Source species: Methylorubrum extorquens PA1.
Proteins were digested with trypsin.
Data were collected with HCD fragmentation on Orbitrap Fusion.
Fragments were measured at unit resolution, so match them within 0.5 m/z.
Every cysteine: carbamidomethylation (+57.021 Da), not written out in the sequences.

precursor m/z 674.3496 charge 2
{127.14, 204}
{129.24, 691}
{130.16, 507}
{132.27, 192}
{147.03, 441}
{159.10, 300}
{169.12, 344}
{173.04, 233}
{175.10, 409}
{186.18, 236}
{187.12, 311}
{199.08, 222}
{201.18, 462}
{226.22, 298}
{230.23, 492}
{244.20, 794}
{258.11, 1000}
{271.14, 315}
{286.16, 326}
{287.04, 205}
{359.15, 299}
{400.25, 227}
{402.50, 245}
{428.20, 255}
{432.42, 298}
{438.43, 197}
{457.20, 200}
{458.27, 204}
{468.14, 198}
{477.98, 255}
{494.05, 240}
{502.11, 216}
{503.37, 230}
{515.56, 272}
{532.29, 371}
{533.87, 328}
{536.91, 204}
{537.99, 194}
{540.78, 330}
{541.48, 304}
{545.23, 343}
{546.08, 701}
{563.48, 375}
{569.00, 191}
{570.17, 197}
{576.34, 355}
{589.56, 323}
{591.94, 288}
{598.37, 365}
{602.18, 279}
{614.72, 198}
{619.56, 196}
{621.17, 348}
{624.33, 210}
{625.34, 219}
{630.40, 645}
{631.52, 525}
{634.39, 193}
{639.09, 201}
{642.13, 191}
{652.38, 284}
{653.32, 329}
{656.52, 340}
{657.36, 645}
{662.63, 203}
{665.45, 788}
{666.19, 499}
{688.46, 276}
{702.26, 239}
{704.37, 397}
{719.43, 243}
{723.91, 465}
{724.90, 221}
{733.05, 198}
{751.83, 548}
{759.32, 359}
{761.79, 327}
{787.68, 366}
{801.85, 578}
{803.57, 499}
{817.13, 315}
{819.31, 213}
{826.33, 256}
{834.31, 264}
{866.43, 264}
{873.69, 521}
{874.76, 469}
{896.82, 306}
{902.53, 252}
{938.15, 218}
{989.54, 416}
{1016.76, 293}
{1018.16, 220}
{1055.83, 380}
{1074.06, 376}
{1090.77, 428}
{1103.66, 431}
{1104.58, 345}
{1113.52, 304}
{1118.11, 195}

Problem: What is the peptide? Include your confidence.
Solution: AWTDAVKAETGAK, 99%

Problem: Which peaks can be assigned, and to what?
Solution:
y1+	147.03
Imm-W	159.10
a2+	230.23
b2+	258.11
b3+	359.15
y8++	402.50
b5+	545.23
y11++	546.08
y6+	576.34
y12++	639.09
precursor-H2O++	665.45
y7+	704.37
y8+	803.57
b8-NH3+	826.33
y10+	989.54
y11+	1090.77